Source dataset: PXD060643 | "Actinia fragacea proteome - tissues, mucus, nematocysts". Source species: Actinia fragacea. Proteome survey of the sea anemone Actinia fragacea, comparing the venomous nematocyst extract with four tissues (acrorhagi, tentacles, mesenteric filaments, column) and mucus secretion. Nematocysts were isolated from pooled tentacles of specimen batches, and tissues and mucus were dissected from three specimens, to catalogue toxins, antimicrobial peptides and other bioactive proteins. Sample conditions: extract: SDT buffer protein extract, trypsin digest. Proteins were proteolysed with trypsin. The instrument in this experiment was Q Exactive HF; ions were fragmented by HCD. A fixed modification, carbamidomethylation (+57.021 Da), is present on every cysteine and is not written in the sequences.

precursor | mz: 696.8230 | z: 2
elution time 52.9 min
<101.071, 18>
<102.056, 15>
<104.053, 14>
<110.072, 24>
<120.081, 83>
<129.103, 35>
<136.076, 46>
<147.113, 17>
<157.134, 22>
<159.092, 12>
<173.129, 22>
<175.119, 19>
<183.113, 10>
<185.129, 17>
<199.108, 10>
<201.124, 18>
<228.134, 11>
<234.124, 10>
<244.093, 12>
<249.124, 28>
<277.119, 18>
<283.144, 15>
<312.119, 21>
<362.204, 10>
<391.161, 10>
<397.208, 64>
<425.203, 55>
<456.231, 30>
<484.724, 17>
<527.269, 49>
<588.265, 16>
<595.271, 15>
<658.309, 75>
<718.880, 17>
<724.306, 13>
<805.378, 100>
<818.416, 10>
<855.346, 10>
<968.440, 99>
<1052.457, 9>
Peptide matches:
1. [-17.0265]-QEAIYFMAGHSR, probability 0.99
Mods: cyclisation to pyroglutamate on the N-terminus; Mass error: +1.6 ppm; Explained intensity: 72%; Order not fixed by the main ion series: Q1-A3, G9-S11
Matched peaks:
<101.071, 18> immonium Q
<102.056, 15> immonium E
<104.053, 14> immonium M
<110.072, 24> immonium H
<120.081, 83> immonium F
<129.103, 35> unassigned
<136.076, 46> immonium Y
<147.113, 17> unassigned
<157.134, 22> internal AI-CO
<159.092, 12> unassigned
<173.129, 22> unassigned
<175.119, 19> y1
<183.113, 10> unassigned
<185.129, 17> internal AI
<199.108, 10> unassigned
<201.124, 18> unassigned
<228.134, 11> unassigned
<234.124, 10> unassigned
<244.093, 12> unassigned
<249.124, 28> unassigned
<277.119, 18> unassigned
<283.144, 15> unassigned
<312.119, 21> b3
<362.204, 10> unassigned
<391.161, 10> unassigned
<397.208, 64> a4
<425.203, 55> b4
<456.231, 30> y4
<484.724, 17> y8^2
<527.269, 49> y5
<588.265, 16> b5
<595.271, 15> unassigned
<658.309, 75> y6
<718.880, 17> unassigned
<724.306, 13> unassigned
<805.378, 100> y7
<818.416, 10> unassigned
<855.346, 10> unassigned
<968.440, 99> y8
<1052.457, 9> unassigned